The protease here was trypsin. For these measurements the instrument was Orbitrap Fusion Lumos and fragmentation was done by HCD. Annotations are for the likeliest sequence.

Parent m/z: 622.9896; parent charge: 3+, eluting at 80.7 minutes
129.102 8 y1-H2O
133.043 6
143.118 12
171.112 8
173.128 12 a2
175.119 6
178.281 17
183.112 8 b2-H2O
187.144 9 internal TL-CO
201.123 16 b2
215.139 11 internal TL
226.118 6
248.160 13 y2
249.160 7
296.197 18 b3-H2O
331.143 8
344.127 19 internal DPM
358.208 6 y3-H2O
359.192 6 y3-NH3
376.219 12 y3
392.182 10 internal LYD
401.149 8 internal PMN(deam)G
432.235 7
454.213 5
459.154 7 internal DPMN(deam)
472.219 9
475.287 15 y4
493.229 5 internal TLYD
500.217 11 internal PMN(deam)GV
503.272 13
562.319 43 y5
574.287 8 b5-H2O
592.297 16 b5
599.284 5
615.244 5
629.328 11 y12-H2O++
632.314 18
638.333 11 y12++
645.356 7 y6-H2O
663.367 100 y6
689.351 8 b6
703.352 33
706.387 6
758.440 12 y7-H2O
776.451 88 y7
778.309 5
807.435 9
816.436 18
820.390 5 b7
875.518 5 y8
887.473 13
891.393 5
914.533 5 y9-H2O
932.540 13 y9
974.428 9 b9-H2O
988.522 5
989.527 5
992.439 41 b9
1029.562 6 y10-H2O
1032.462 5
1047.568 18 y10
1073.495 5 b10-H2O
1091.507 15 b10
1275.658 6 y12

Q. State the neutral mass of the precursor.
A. Result 1865.947 Da; calc: (m/z − 1.00728) × 3.

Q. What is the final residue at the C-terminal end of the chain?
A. Lysine, K.

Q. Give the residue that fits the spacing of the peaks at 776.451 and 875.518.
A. They sit 99.067 apart, and that matches valine (V) (residue mass 99.068).

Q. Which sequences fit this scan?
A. VTLYDPMN(deam)GVLTSVQTK
Confidence: confident, 99%

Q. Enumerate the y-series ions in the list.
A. y2, y3, y4, y5, y6, y7, y8, y9, y10 and y12.